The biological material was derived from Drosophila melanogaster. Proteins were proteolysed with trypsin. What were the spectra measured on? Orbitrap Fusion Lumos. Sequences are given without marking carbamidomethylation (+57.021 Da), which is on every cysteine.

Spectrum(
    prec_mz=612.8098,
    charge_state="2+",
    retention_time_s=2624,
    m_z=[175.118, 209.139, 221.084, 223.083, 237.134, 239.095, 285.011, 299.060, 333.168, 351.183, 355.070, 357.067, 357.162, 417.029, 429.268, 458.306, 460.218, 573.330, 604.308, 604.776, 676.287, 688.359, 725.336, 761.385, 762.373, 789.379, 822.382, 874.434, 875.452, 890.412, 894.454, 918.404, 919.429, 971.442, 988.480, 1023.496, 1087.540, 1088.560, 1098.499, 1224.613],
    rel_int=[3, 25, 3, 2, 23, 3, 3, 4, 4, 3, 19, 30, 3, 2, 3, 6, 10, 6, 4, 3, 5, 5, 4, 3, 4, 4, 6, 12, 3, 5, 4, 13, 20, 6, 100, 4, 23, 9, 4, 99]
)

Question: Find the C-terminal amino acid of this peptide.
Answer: R, arginine.

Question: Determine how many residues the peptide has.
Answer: The peptide is 10 residues long.

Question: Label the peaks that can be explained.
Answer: 175.118 -> y1; 209.139 -> a2; 237.134 -> b2; 333.168 -> b3-18; 458.306 -> y4; 573.330 -> y5; 688.359 -> y6; 874.434 -> y7; 988.480 -> y8; 1087.540 -> y9; 1224.613 -> parent

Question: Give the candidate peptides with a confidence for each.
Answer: HVNWDDVLAR
Estimated probability: 0.99
Alternative assignments: nothing close

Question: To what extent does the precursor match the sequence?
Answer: +0.3 ppm, based on a calculated m/z of 612.8096.